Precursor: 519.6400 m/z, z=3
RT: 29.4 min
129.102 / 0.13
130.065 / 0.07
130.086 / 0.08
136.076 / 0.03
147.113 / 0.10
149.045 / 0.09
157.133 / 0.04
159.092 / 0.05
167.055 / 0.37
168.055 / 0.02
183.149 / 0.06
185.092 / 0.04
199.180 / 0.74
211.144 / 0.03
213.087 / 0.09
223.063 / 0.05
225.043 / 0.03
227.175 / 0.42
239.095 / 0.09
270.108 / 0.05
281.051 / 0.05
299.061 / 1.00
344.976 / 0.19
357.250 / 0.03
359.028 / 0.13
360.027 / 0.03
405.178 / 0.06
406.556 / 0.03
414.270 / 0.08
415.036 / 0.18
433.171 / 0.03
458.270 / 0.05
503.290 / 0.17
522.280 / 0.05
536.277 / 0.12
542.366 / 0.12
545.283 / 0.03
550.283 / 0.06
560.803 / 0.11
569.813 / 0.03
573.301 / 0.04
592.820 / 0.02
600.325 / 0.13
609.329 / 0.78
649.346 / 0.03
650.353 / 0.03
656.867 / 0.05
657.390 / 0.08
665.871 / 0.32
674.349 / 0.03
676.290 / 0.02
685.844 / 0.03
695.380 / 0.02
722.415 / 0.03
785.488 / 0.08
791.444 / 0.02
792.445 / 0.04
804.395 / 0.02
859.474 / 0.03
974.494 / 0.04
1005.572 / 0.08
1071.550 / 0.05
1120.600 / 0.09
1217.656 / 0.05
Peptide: LLLPDGYKDKGPIK
Match confidence: high, 99%
Modified residues: none
Chemical formula: C73H121N17O20
Precursor error: +0.5 ppm
Intensity explained: 56%
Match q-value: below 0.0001
From protein: Cell division protein DipM (dipM, A0A0H3C9Q9)
Protein's organism: Caulobacter vibrioides
Order not fixed by the main ion series: G6-Y7, P12-I13
Assignments:
129.102 / 0.13 "y1-H2O"
130.065 / 0.07 "?"
130.086 / 0.08 "y1-NH3"
136.076 / 0.03 "imm. Y"
147.113 / 0.10 "y1"
149.045 / 0.09 "?"
157.133 / 0.04 "?"
159.092 / 0.05 "?"
167.055 / 0.37 "?"
168.055 / 0.02 "?"
183.149 / 0.06 "int LP-CO"
185.092 / 0.04 "int PD-CO"
199.180 / 0.74 "a2"
211.144 / 0.03 "int LP"
213.087 / 0.09 "int PD"
223.063 / 0.05 "?"
225.043 / 0.03 "?"
227.175 / 0.42 "b2"
239.095 / 0.09 "?"
270.108 / 0.05 "int PDG"
281.051 / 0.05 "?"
299.061 / 1.00 "?"
344.976 / 0.19 "?"
357.250 / 0.03 "y3"
359.028 / 0.13 "?"
360.027 / 0.03 "?"
405.178 / 0.06 "?"
406.556 / 0.03 "y11^3+"
414.270 / 0.08 "y4"
415.036 / 0.18 "?"
433.171 / 0.03 "int PDGY"
458.270 / 0.05 "?"
503.290 / 0.17 "y9^2+"
522.280 / 0.05 "?"
536.277 / 0.12 "?"
542.366 / 0.12 "y5"
545.283 / 0.03 "?"
550.283 / 0.06 "?"
560.803 / 0.11 "y10^2+"
569.813 / 0.03 "?"
573.301 / 0.04 "?"
592.820 / 0.02 "?"
600.325 / 0.13 "y11-H2O^2+"
609.329 / 0.78 "y11^2+"
649.346 / 0.03 "?"
650.353 / 0.03 "?"
656.867 / 0.05 "y12-H2O^2+"
657.390 / 0.08 "y6"
665.871 / 0.32 "y12^2+"
674.349 / 0.03 "?"
676.290 / 0.02 "int PDGYKD"
685.844 / 0.03 "?"
695.380 / 0.02 "?"
722.415 / 0.03 "y13^2+"
785.488 / 0.08 "y7"
791.444 / 0.02 "?"
792.445 / 0.04 "?"
804.395 / 0.02 "?"
859.474 / 0.03 "?"
974.494 / 0.04 "?"
1005.572 / 0.08 "y9"
1071.550 / 0.05 "?"
1120.600 / 0.09 "y10"
1217.656 / 0.05 "y11"

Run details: Source organism: Caulobacter vibrioides. Sample conditions: strain: NA1000 derivative; material: cells; extract: anti-FLAG co-immunoprecipitation after formaldehyde crosslinking. The proteins had been digested by trypsin. Fragmentation by HCD; spectra measured on Q Exactive Plus.